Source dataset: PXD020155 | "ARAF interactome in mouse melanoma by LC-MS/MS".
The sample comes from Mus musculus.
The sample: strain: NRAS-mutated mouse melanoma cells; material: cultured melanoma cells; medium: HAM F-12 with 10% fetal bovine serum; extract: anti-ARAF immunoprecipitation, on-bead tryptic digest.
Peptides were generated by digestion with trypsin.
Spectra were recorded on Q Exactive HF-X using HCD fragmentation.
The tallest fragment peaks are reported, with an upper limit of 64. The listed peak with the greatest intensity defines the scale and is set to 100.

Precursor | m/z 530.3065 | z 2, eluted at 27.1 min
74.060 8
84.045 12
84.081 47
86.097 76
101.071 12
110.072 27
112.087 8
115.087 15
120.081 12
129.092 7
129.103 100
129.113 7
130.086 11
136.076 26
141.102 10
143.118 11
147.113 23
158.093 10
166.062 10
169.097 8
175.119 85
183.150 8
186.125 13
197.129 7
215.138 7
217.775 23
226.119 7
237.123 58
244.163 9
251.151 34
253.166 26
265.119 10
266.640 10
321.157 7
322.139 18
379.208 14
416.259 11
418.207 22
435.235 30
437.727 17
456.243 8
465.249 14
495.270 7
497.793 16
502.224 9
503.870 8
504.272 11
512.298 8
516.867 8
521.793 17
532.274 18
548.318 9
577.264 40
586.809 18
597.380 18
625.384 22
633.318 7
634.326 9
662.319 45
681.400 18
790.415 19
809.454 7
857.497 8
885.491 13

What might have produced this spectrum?
LRNQIPYR
Confidence: probable, 95%
Not ruled out: n/a

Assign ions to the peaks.
y1	175.119
L/I immonium	86.097
y3	435.235
b2-NH3	253.166
Y immonium	136.076
b5	625.384
y3-NH3	418.207
y6	790.415
a5	597.380
parent-NH3²⁺	521.793
y7-NH3²⁺	465.249
b7	885.491
Q immonium	101.071
Q-NH3 immonium	84.045
y1-NH3	158.093
y4	548.318
a7	857.497
b4	512.298
R-NH3 immonium	112.087
y2-NH3	321.157
b4-NH3	495.270
R immonium	129.113

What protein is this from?
PAN2-PAN3 deadenylation complex catalytic subunit Pan2 (Pan2, Q8BGF7), residues 450 to 457.

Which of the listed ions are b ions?
b4, b5 and b7.